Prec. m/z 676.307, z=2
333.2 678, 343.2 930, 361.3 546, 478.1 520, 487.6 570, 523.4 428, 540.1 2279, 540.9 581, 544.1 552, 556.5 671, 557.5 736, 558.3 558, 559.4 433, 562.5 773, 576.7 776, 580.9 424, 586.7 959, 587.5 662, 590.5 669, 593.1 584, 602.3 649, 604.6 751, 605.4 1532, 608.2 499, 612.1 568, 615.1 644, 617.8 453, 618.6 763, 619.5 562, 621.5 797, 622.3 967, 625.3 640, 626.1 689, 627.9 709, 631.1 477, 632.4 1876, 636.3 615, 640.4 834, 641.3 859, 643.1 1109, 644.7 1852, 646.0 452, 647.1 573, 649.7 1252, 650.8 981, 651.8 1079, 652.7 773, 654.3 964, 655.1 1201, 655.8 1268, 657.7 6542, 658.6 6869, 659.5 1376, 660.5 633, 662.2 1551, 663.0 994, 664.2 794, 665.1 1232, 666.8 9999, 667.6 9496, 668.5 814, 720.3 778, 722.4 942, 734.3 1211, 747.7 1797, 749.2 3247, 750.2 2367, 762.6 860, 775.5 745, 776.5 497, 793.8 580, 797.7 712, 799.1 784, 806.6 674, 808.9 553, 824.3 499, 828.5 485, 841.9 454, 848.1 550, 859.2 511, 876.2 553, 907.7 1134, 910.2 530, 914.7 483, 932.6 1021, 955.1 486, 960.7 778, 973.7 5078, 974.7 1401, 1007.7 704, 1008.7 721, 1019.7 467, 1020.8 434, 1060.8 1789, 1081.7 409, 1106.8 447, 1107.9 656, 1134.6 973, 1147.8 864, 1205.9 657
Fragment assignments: 333.2 = y(3) +DAK, 632.4 = y(6) +SVI, 747.7 = y(7) +N[Deamidated], 973.7 = y(9) +PE, 1060.8 = y(10) +S, 1147.8 = y(11) +S, 605.4 = b(6), 720.3 = b(7) +N[Deamidated], 1019.7 = b(10) +SVI, 1134.6 = b(11) +D, 361.3 = b(4)-H2O, 974.7 = y(9) isotope
Rank 1: M[Oxidation]GSSPEN[Deamidated]SVIDAK (confidence 99%)
Modifications: oxidation on M1 and deamidation on N7
Bond coverage: 7 of 12
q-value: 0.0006
Neutral mass: 1350.599 Da
Residues whose order the peaks leave open: M1-G2, P5-E6, S8-I10, A12-K13

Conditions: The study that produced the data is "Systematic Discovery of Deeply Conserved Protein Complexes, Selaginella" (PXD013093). Taxonomy: Selaginella moellendorffii. Sample conditions: run type: fraction series; material: green tissue; extract: native protein extract, size exclusion chromatography; fraction: SEC fraction 26. The digestion used trypsin. What were the spectra measured on? Orbitrap Fusion Lumos. MS2 resolution: low (0.5 m/z tolerance).